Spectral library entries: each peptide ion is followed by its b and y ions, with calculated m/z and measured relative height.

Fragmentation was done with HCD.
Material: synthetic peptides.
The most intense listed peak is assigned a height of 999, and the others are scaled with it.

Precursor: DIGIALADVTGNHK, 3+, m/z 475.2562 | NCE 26
x=147.113 | ab=30 | ann=y1
x=229.118 | ab=350 | ann=b2
x=278.646 | ab=20 | ann=y5 2+
x=284.172 | ab=60 | ann=y2
x=286.140 | ab=220 | ann=b3
x=328.180 | ab=30 | ann=y6 2+
x=385.693 | ab=50 | ann=y7 2+
x=398.215 | ab=20 | ann=y3
x=399.224 | ab=30 | ann=b4
x=421.212 | ab=180 | ann=y8 2+
x=455.236 | ab=140 | ann=y4
x=470.261 | ab=50 | ann=b5
x=477.754 | ab=290 | ann=y9 2+
x=513.272 | ab=639 | ann=y10 2+
x=556.284 | ab=330 | ann=y5
x=569.814 | ab=110 | ann=y11 2+
x=583.345 | ab=10 | ann=b6
x=598.325 | ab=999 | ann=y12 2+
x=655.352 | ab=200 | ann=y6
x=770.379 | ab=470 | ann=y7
x=841.416 | ab=769 | ann=y8
x=954.500 | ab=180 | ann=y9
x=1025.537 | ab=200 | ann=y10
x=1026.547 | ab=90 | ann=b11

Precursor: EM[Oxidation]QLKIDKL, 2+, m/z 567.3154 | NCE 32
x=132.102 | ab=271 | ann=y1
x=260.197 | ab=885 | ann=y2
x=277.085 | ab=471 | ann=b2
x=375.224 | ab=685 | ann=y3
x=405.144 | ab=314 | ann=b3
x=429.276 | ab=157 | ann=y7 2+
x=488.308 | ab=514 | ann=y4
x=501.768 | ab=871 | ann=b8 2+
x=502.794 | ab=314 | ann=y8 2+
x=518.228 | ab=185 | ann=b4
x=616.403 | ab=999 | ann=y5
x=729.487 | ab=514 | ann=y6
x=759.407 | ab=243 | ann=b6
x=857.545 | ab=742 | ann=y7
x=874.434 | ab=500 | ann=b7
x=1002.529 | ab=128 | ann=b8

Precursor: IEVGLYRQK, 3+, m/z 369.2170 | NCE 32
x=138.089 | ab=30 | ann=y2 2+
x=147.113 | ab=190 | ann=y1
x=216.140 | ab=30 | ann=y3 2+
x=243.134 | ab=120 | ann=b2
x=275.171 | ab=20 | ann=y2
x=297.672 | ab=70 | ann=y4 2+
x=354.214 | ab=90 | ann=y5 2+
x=382.724 | ab=310 | ann=y6 2+
x=431.272 | ab=140 | ann=y3
x=432.259 | ab=140 | ann=y7 2+
x=496.780 | ab=20 | ann=y8 2+
x=594.336 | ab=549 | ann=y4
x=707.420 | ab=150 | ann=y5
x=764.441 | ab=999 | ann=y6
x=863.510 | ab=20 | ann=y7

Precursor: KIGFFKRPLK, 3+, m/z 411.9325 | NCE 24
x=147.113 | ab=60 | ann=y1
x=242.186 | ab=20 | ann=b2
x=357.250 | ab=30 | ann=y3
x=394.761 | ab=30 | ann=y6 2+
x=439.274 | ab=20 | ann=b7 2+
x=468.295 | ab=40 | ann=y7 2+
x=487.800 | ab=60 | ann=b8 2+
x=496.806 | ab=689 | ann=y8 2+
x=513.351 | ab=40 | ann=y4
x=544.342 | ab=180 | ann=b9 2+
x=553.348 | ab=999 | ann=y9 2+
x=641.446 | ab=40 | ann=y5
x=788.514 | ab=30 | ann=y6

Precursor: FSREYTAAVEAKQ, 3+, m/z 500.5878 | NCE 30
x=147.076 | ab=370 | ann=y1
x=235.108 | ab=20 | ann=b2
x=238.129 | ab=20 | ann=y4 2+
x=275.171 | ab=390 | ann=y2
x=287.663 | ab=250 | ann=y5 2+
x=323.182 | ab=50 | ann=y6 2+
x=342.161 | ab=30 | ann=b5 2+
x=346.208 | ab=549 | ann=y3
x=391.209 | ab=70 | ann=b3
x=392.685 | ab=110 | ann=b6 2+
x=428.203 | ab=120 | ann=b7 2+
x=463.722 | ab=80 | ann=b8 2+
x=475.251 | ab=999 | ann=y4
x=520.251 | ab=70 | ann=b4
x=574.320 | ab=719 | ann=y5
x=633.328 | ab=20 | ann=y11 2+
x=645.357 | ab=519 | ann=y6
x=676.844 | ab=100 | ann=y12 2+
x=677.344 | ab=80 | ann=b12 2+
x=683.315 | ab=170 | ann=b5
x=716.394 | ab=200 | ann=y7
x=784.362 | ab=320 | ann=b6
x=817.441 | ab=30 | ann=y8
x=855.400 | ab=569 | ann=b7
x=926.437 | ab=689 | ann=b8
x=1025.505 | ab=50 | ann=b9
x=1225.585 | ab=20 | ann=b11